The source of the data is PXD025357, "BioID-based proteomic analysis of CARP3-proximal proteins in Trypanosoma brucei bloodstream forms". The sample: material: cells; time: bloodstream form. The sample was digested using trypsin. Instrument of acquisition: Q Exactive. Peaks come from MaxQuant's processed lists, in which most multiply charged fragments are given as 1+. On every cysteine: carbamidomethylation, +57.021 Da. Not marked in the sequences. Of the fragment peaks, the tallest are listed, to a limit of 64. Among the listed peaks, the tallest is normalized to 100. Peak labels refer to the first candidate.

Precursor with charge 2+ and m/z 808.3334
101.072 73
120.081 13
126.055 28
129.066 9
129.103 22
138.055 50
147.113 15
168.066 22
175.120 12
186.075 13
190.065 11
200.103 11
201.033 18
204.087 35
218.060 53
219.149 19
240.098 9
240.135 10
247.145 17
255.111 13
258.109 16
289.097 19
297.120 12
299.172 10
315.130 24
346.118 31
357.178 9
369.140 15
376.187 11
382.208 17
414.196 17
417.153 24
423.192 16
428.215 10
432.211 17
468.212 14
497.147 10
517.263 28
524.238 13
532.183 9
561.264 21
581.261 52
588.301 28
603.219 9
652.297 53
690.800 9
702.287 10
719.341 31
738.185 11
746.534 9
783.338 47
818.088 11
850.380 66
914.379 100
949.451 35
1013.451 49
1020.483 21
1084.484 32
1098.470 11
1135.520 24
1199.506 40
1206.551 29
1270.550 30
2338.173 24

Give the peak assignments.
147.113 is y1 +K, 423.192 is y3 +M[+15.9949]E, 524.238 is y4 +T, 581.261 is y5 +G, 652.297 is y6 +A, 783.338 is y7 +M, 914.379 is y8 +M, 1013.451 is y9 +V, 1084.484 is y10 +A, 1199.506 is y11 +D, 1270.550 is y12 +A, 218.060 is b2 +GC, 346.118 is b3 +Q, 417.153 is b4 +A, 532.183 is b5 +D, 603.219 is b6 +A, 702.287 is b7 +V, 129.103 is y1-H2O, 517.263 is y5-CH4SO, 588.301 is y6-CH4SO, 719.341 is y7-CH4SO, 850.380 is y8-CH4SO, 949.451 is y9-CH4SO, 1020.483 is y10-CH4SO, 1135.520 is y11-CH4SO, 1206.551 is y12-CH4SO, 690.800 is y13-H2O^2, 190.065 is a2, 258.109 is internal-ADA, 315.130 is internal-QAD, 357.178 is internal-ADAV, 101.072 is immonium Q

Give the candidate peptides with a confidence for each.
GCQADAVMMAGTM[+15.9949]EK - very strong

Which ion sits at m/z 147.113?
m/z: 147.113 | Ion: y1 | Description: the last residue (K), charge 1+